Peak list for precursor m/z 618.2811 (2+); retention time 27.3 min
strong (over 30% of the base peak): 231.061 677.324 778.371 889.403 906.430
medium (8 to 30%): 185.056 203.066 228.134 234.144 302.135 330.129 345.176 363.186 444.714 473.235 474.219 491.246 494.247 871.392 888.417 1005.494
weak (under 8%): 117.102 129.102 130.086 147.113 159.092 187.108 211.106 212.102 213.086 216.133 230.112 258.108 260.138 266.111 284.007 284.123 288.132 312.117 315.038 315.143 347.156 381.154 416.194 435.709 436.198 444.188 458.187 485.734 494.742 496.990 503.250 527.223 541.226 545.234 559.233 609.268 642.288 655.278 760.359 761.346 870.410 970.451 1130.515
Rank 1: DDVQTWQESK, probability 0.99
Modifications: none | Calculated mass: 1234.5466 Da | Precursor error: +0.9 ppm | Source protein: C-type lectin domain family 12 member A (CLEC12A, Q5QGZ9) | Location: 149-158 | Protein's organism: Homo sapiens
Peak identities: y1-H2O+ = 129.102; y1-NH3+ = 130.086; y1+ = 147.113; imm W = 159.092; a2+ = 203.066; int. QT-H2O = 212.102; y2-H2O+ = 216.133; int. VQ = 228.134; int. QT = 230.112; b2+ = 231.061; y2+ = 234.144; int. QE = 258.108; int. TW-CO = 260.138; int. TW = 288.132; a3+ = 302.135; b3-H2O+ = 312.117; int. WQ = 315.143; b3+ = 330.129; y3-H2O+ = 345.176; y3+ = 363.186; int. QTW = 416.194; int. WQE = 444.188; y7-H2O++ = 444.714; b4+ = 458.187; y4-H2O+ = 473.235; y4-NH3+ = 474.219; y4+ = 491.246; y8-H2O++ = 494.247; y8-NH3++ = 494.742; y8++ = 503.250; b5-H2O+ = 541.226; int. TWQE = 545.234; b5+ = 559.233; p-H2O++ = 609.268; y5+ = 677.324; y6-H2O+ = 760.359; y6-NH3+ = 761.346; y6+ = 778.371; y7-H2O+ = 888.417; y7-NH3+ = 889.403; y7+ = 906.430; y8+ = 1005.494

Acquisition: The sample is from Homo sapiens. Method used for fragmentation: HCD.